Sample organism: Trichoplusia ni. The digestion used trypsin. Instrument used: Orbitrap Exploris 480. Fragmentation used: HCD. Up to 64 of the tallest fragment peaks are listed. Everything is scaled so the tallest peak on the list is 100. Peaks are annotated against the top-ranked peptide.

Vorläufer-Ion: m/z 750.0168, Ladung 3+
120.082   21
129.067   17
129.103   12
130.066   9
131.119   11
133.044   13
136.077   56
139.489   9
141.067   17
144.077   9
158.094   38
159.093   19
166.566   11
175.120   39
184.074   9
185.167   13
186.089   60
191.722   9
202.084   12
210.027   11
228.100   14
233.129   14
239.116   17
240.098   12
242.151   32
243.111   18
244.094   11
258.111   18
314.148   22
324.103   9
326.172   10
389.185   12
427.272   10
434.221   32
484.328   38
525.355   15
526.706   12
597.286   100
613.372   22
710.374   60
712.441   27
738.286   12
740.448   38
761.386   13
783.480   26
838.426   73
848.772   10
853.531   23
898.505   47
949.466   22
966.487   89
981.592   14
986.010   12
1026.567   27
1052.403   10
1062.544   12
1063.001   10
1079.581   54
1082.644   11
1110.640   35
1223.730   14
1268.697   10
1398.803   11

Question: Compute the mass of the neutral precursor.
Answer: (m/z − 1.00728) × 3 = 2247.029 Da.

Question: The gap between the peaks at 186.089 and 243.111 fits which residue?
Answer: Subtraction gives 57.022, which matches the residue mass of glycine (G) (57.021).

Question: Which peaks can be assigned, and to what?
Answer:
129.07	AG internal
133.04	immonium C(cam)
136.08	immonium Y
158.09	a2
175.12	y1
184.07	NS-H2O internal
186.09	b2
202.08	NS internal
242.15	LQ internal
243.11	b3
314.15	b4
324.10	C[Carbamidomethyl]Y internal
434.22	y3
597.29	y4
710.37	y5
738.29	b7
838.43	y6
949.47	y7-NH3
966.49	y7
1052.40	b10-H2O
1062.54	y8-NH3
1079.58	y8

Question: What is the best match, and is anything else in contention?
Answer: {"NAGATC[Carbamidomethyl]YMNSVLQQLYC[Carbamidomethyl]VR": "99%"}

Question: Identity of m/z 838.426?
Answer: m/z 838.426 corresponds to y6, i.e. the last 6 residues (QLYCVR), charge 1+.

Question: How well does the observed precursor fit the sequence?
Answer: The calculated m/z comes out at 750.0151, for an error of +2.3 ppm.

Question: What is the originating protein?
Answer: ubiquitinyl hydrolase 1 (LOC113492721, A0A7E5VD15), residues 1545 to 1563.